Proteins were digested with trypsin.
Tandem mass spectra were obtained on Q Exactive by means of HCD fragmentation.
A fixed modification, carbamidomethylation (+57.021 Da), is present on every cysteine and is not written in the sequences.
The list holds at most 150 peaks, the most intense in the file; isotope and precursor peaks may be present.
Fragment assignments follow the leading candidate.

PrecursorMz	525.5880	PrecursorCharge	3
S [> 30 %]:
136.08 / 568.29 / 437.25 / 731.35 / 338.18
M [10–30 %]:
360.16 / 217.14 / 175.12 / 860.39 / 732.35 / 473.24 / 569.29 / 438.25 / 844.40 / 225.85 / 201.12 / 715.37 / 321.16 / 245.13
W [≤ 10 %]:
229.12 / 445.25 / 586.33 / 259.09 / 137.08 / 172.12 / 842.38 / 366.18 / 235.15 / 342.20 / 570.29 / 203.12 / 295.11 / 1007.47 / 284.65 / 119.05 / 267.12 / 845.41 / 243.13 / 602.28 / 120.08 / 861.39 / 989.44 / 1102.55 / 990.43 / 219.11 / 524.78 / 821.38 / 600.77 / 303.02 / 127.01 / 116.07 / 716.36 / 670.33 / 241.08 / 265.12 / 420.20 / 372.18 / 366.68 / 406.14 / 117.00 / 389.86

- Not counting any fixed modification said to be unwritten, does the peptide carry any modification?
  No, there is none to report.

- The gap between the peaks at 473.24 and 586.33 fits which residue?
  A gap of 113.09 fits leucine or isoleucine (L/I), residue mass 113.08.

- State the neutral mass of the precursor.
  M = (m/z − 1.00728) × 3 = 1573.742 Da.

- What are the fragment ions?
  175.12 is y(1) +R; 338.18 is y(2) +Y; 437.25 is y(3) +V; 568.29 is y(4) +M; 284.65 is y(4)++; 731.35 is y(5) +Y; 366.18 is y(5)++; 860.39 is y(6) +E; 989.44 is y(7) +E; 245.13 is b(2) +MI; 360.16 is b(3) +D; 473.24 is b(4) +L; 586.33 is b(5) +L; 715.37 is b(6) +E; 844.40 is b(7) +E; 1007.47 is b(8) +Y; 321.16 is y(2)-NH3; 842.38 is y(6)-H2O; 217.14 is a(2); 445.25 is a(4); 201.12 is int(ID-CO); 229.12 is int(ID); 241.08 is int(EE-H2O); 243.13 is int(LE); 259.09 is int(EE); 267.12 is int(YM-CO); 295.11 is int(YM); 342.20 is int(IDL); 136.08 is immonium Y; 137.08 is immonium Y 13C; 366.68 is y(5)++ 13C; 438.25 is y(3) 13C; 569.29 is y(4) 13C; 570.29 is y(4) 13C2; 732.35 is y(5) 13C; 845.41 is b(7) 13C; 861.39 is y(6) 13C; 990.43 is y(7) 13C

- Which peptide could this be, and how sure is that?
  MIDLLEEYMVYR
Match confidence: 0.99

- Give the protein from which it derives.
  Chromatin-remodeling ATPase INO80 (INO80, Q9ULG1), residues 1129 to 1140.

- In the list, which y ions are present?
  y1, y2, y3, y4, y5, y6 and y7.